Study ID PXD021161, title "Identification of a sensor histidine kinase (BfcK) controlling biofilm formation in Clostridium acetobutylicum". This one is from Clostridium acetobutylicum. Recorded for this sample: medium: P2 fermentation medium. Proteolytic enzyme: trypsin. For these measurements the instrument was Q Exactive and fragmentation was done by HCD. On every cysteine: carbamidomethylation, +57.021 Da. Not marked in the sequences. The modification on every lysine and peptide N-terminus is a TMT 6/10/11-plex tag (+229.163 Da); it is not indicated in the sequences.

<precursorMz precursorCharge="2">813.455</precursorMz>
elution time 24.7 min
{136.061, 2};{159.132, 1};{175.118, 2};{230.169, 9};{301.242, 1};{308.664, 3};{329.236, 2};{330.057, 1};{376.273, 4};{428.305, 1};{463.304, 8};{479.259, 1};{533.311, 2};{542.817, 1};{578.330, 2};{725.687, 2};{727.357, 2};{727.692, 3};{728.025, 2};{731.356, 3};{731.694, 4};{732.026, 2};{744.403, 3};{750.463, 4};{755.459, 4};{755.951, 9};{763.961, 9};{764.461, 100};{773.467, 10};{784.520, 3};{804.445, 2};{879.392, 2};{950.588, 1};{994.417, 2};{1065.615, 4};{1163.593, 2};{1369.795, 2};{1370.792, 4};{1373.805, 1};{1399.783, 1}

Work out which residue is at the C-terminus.
Lysine, symbol K.

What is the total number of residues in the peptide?
10 residues.

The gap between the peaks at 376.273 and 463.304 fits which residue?
A residue mass of 87.032, that of serine (S), matches the observed gap of 87.031.

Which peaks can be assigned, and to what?
whole tag 230.169, a1+ 301.242, b1+ 329.236, y1+ 376.273, b2+ 428.305, y2+ 463.304, b8-H3PO4++ 533.311, y3+ 578.330, y5-H3PO4+ 744.403, precursor-H3PO4++ 764.461, b5+ 784.520, precursor-H2O++ 804.445, b7-H3PO4+ 950.588, b8-H3PO4+ 1065.615, b8+ 1163.593

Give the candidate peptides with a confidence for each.
1. VVVTRPS[Phospho]DSK [95%]

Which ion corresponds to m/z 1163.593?
The identity of the m/z 1163.593 peak is b8+: the first 8 residues (VVVTRPSD), charge 1+.

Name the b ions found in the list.
b1, b2, b5 and b8.

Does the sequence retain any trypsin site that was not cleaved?
The peptide contains none.

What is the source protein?
Large ribosomal subunit protein uL6 (rplF, Q97EJ3), residues 51 to 60.